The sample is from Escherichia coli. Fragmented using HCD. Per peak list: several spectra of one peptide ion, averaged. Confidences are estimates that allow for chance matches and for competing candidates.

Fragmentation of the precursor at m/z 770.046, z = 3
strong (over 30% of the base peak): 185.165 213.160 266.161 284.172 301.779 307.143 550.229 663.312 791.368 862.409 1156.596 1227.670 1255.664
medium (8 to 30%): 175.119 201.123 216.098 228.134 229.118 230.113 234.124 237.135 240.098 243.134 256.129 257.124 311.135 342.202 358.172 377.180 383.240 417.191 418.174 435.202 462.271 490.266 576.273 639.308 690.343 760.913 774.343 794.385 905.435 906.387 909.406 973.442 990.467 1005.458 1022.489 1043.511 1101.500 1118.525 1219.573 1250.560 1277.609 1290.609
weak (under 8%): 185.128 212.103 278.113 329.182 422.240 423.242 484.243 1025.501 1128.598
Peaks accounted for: 307.143 is y2, 435.202 is y3, 550.229 is y4, 663.312 is y5, 791.368 is y6, 862.409 is y7, 990.467 is y8, 1118.525 is y9, 1219.573 is y10, 1290.609 is y11, 213.160 is b2, 342.202 is b3, 690.343 is b7, 905.435 is b9, 417.191 is y3-H2O, 418.174 is y3-NH3, 774.343 is y6-NH3, 973.442 is y8-NH3, 1101.500 is y9-NH3, 185.165 is a2, 185.128 is int LA, 201.123 is int ID-CO, 212.103 is int TQ-H2O, 216.098 is int SQ, 229.118 is int ID, 230.113 is int TQ, 243.134 is int LE, 257.124 is int QQ, 278.113 is int GGY, 329.182 is int SQL, 358.172 is int TQQ
Peptide candidates:
- VLEAGGYSQLATQQAQIDQC(cam)K, very strong
Molecular formula: C97H158N28O35S
Calculated mass: 2307.1165 Da
Explained intensity: 50%
Bond coverage: 14 of 20
Protein's organism: Escherichia coli